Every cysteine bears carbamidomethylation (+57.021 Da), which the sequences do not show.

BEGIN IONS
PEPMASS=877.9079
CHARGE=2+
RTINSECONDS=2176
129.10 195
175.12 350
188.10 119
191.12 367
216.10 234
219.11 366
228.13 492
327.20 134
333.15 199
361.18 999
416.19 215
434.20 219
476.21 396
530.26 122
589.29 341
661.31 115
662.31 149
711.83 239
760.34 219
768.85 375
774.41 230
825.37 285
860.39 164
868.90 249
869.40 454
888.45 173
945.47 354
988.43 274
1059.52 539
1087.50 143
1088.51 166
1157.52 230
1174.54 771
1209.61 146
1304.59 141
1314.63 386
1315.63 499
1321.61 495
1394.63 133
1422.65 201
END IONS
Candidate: AFNTFDNGNGKIDGER
Conf.: confident
Modifications: none; Chemical formula: C74H111N23O27; Calculated mass: 1753.8020 Da; Share of listed intensity explained: 74%; Bond coverage: 12 of 15; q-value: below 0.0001
Peaks accounted for:
y1 175.12
int NT-CO 188.10
a2 191.12
int NT 216.10
b2 219.11
b3 333.15
y3 361.18
b4-H2O 416.19
b4 434.20
y4 476.21
y10^2 530.26
y5 589.29
y12^2 661.31
y13^2 711.83
y14-NH3^2 760.34
y14^2 768.85
y7 774.41
parent-H2O^2 868.90
parent-NH3^2 869.40
y8 888.45
y9 945.47
y10 1059.52
y11-NH3 1157.52
y11 1174.54
y12-NH3 1304.59
y12 1321.61
b13 1394.63
y13 1422.65

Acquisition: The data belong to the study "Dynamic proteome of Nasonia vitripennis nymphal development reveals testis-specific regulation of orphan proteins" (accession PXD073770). Sample: Nasonia vitripennis. enzyme=trypsin. Analysis was carried out on Q Exactive HF.